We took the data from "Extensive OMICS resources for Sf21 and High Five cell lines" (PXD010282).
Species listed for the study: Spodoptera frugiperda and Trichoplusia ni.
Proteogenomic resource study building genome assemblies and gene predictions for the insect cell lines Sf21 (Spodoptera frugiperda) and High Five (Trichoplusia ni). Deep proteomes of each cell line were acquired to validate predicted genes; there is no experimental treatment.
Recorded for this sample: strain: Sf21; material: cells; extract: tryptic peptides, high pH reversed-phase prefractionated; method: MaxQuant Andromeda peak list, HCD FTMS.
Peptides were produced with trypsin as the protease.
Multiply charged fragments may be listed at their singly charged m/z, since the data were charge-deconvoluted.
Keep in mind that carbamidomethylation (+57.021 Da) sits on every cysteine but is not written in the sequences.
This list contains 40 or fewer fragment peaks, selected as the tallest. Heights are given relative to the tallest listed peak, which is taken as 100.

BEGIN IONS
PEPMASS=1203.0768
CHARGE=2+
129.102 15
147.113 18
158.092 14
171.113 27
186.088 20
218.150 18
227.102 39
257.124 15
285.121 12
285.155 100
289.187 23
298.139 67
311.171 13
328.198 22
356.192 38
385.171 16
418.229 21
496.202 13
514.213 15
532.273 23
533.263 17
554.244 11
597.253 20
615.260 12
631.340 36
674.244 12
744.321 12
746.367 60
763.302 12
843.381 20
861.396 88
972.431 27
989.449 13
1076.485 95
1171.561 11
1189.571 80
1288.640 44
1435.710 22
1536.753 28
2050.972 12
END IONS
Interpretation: VANAPEASETFVLSQN(+0.98)DVNEAAK (near certain)
PTMs: deamidation on N16; Monoisotopic mass: 2404.1394 Da; Explained intensity: 88%; Cleavages seen: 17 of 22; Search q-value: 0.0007; Organism: Spodoptera frugiperda; Order taken from the database: V1-A2, P5-E9
Fragment assignments:
147.11 → y1
218.15 → y2
289.19 → y3
418.23 → y4
532.27 → y5
631.34 → y6
746.37 → y7
861.40 → y8
989.45 → y9
1076.49 → y10
1189.57 → y11
1288.64 → y12
1435.71 → y13
1536.75 → y14
171.11 → b2
285.16 → b3
356.19 → b4
129.10 → y1-H2O
843.38 → y8-H2O
972.43 → y9-NH3
1171.56 → y11-H2O
328.20 → a4
158.09 → AN-CO internal
186.09 → AN internal
227.10 → PE internal
257.12 → ANA internal
298.14 → APE internal
385.17 → PEAS internal
514.21 → PEASE internal
615.26 → PEASET internal